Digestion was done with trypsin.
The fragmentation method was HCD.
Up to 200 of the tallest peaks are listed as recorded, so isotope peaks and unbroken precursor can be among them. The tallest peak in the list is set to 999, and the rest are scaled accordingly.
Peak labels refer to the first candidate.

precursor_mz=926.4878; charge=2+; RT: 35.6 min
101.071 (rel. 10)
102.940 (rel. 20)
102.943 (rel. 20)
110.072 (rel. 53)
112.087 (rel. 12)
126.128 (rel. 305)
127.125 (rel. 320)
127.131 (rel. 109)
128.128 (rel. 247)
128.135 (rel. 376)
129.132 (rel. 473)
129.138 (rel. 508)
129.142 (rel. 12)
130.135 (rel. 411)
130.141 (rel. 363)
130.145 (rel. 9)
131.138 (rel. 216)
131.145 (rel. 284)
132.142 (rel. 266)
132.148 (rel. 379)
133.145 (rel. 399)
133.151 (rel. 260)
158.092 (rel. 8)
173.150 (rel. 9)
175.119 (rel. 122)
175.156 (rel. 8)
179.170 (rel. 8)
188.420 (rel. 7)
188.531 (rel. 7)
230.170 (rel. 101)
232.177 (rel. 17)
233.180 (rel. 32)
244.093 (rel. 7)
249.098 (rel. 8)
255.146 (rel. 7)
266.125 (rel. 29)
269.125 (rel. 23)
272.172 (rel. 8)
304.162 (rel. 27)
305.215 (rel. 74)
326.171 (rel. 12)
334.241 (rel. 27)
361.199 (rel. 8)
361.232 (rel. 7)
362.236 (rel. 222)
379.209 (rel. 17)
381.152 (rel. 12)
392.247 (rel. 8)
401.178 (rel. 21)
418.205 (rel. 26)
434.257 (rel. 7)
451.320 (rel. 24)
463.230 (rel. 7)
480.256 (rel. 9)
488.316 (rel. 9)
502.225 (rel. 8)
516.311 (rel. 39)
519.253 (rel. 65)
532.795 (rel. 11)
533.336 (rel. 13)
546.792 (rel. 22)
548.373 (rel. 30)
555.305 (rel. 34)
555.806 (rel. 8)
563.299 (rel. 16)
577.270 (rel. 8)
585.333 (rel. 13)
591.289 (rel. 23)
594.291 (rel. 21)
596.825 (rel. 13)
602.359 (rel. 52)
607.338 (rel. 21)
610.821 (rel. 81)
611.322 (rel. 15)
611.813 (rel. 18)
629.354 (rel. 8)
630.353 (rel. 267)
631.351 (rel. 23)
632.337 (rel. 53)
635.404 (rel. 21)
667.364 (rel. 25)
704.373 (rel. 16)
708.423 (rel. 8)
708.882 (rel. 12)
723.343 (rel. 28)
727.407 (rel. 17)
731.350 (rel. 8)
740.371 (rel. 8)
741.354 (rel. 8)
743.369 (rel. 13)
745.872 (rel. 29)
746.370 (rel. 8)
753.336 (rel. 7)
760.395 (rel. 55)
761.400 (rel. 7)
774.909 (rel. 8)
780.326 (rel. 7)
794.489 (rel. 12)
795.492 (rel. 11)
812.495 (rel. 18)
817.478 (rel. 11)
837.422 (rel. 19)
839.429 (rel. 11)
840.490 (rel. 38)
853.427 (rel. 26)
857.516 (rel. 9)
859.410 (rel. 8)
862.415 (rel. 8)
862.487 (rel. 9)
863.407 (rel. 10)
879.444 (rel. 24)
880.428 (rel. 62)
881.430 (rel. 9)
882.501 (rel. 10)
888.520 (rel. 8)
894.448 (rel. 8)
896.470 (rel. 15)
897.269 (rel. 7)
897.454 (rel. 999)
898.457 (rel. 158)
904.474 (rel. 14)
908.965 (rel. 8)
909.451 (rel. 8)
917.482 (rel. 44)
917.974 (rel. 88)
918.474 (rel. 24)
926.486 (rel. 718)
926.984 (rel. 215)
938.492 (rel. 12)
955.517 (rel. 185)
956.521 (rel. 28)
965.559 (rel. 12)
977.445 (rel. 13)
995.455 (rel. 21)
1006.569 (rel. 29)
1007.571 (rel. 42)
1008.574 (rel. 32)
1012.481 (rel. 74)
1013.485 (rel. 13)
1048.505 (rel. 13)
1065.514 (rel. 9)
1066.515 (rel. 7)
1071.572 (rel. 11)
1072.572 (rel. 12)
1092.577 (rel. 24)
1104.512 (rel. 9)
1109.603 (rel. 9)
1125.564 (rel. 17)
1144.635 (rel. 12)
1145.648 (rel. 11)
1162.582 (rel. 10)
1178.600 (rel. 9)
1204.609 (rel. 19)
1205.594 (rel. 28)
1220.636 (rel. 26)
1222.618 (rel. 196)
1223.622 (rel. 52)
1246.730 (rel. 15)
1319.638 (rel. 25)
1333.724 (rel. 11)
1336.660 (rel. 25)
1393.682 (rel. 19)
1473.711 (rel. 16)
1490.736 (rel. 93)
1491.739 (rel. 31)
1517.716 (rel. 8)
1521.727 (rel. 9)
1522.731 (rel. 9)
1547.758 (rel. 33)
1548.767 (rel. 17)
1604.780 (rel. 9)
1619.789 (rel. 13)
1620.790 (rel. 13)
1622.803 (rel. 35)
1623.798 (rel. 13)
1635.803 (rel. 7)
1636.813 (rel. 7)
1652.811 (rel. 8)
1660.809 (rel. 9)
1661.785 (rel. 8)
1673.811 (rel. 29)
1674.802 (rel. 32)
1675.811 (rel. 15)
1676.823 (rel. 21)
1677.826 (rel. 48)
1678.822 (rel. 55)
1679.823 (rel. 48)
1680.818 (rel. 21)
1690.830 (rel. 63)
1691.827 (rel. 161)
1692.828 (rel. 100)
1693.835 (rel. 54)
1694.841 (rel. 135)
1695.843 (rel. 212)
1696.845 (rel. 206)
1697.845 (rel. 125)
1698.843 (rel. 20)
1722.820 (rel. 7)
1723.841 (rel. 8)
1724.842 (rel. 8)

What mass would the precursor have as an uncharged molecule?
1850.961 Da = 2 × (m/z − 1.00728).

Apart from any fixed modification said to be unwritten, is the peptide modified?
Yes, the peptide is modified: a TMTpro tag on the N-terminus.

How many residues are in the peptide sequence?
Length: 14 residues.

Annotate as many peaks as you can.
{"101.071": "Q immonium", "110.072": "H immonium", "112.087": "R-17 immonium", "126.128": "reporter ion", "127.125": "reporter ion", "127.131": "reporter ion", "128.128": "reporter ion", "128.135": "reporter ion", "129.132": "reporter ion", "129.138": "reporter ion", "129.142": "reporter ion", "130.135": "reporter ion", "130.141": "reporter ion", "130.145": "reporter ion", "131.138": "reporter ion", "131.145": "reporter ion", "132.142": "reporter ion", "132.148": "reporter ion", "133.145": "reporter ion", "133.151": "reporter ion", "158.092": "y1-17", "175.119": "y1", "244.093": "internal NE", "266.125": "internal HQ", "269.125": "internal PGN", "304.162": "y2", "305.215": "whole tag", "326.171": "internal PLD", "334.241": "a1", "362.236": "b1", "379.209": "internal HQI", "381.152": "internal DHQ", "401.178": "y3-17", "418.205": "y3", "463.230": "internal PLDH", "480.256": "internal HQIT", "488.316": "a3", "502.225": "y4-17", "516.311": "b3", "519.253": "y4", "546.792": "b8^2+", "591.289": "internal PLDHQ", "594.291": "internal PGNPLD", "602.359": "a4", "610.821": "b9^2+", "611.322": "b9^2+ iso1", "611.813": "y10^2+", "630.353": "b4", "632.337": "y5", "667.364": "b10^2+", "704.373": "internal PLDHQI", "708.882": "b11-18^2+", "727.407": "b5", "743.369": "y6-17", "745.872": "y13^2+", "746.370": "y13^2+ iso1", "760.395": "y6", "761.400": "y6 iso1", "774.909": "b12^2+", "812.495": "a6", "839.429": "b13^2+", "840.490": "b6", "879.444": "y7-18", "880.428": "y7-17", "881.430": "y7-17 iso1", "897.454": "y7", "898.457": "y7 iso1", "917.482": "prec-18^2+", "917.974": "prec-17^2+", "918.474": "prec-17^2+ iso1", "926.486": "prec^2+", "926.984": "prec^2+ iso1", "938.492": "b7-17", "955.517": "b7", "956.521": "b7 iso1", "995.455": "y8-17", "1012.481": "y8", "1013.485": "y8 iso1", "1092.577": "b8", "1125.564": "y9", "1204.609": "y10-18", "1205.594": "y10-17", "1220.636": "b9", "1222.618": "y10", "1223.622": "y10 iso1", "1319.638": "y11-17", "1333.724": "b10", "1336.660": "y11", "1393.682": "y12", "1473.711": "y13-17", "1490.736": "y13", "1491.739": "y13 iso1"}

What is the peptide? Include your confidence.
(+304.21)-GPGNPLDHQITNER (very strong)

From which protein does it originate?
cTAGE family member 15 (CTAGE15, A4D2H0, Homo sapiens), residues 563 to 576; the same sequence is also encoded elsewhere (other genes: 2).

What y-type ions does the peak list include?
y1, y2, y3, y4, y5, y6, y7, y8, y9, y10, y11, y12 and y13.

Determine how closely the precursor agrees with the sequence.
The m/z should be 926.4853 in theory, so the error is +2.7 ppm.